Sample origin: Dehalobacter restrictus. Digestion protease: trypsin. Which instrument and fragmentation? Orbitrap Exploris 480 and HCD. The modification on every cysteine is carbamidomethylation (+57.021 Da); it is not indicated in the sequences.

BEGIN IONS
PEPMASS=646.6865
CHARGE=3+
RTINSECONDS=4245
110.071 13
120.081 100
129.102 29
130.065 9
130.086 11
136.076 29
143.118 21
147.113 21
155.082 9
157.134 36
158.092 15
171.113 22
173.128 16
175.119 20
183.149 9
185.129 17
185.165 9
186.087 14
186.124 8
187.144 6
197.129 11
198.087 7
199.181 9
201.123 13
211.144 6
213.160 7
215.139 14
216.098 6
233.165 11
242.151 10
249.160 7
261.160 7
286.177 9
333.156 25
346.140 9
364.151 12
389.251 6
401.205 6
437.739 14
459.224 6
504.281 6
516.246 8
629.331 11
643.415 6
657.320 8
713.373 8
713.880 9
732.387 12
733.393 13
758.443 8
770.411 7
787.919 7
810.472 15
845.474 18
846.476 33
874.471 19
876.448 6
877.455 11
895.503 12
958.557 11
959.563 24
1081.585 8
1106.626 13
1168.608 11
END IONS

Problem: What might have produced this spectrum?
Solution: ALGTGLSGLSWHDIEILR
How sure: almost certain
Close rivals: nothing close

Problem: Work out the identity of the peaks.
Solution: 110.071 immonium H; 157.134 a(2); 158.092 y(1)-NH3; 175.119 y(1); 185.129 b(2); 242.151 b(3); 643.415 y(5); 713.373 y(12)²⁺; 713.880 y(12)²⁺ isotope; 758.443 y(6); 895.503 y(7); 1081.585 y(8); 1168.608 y(9)
Probable second peptide in the scan: NAFILIDDITR, charge 2, m/z 645.86; its peaks: 186.087 b(2); 333.156 b(3); 389.251 y(3); 504.281 y(4); 732.387 y(6); 845.474 y(7); 958.557 y(8)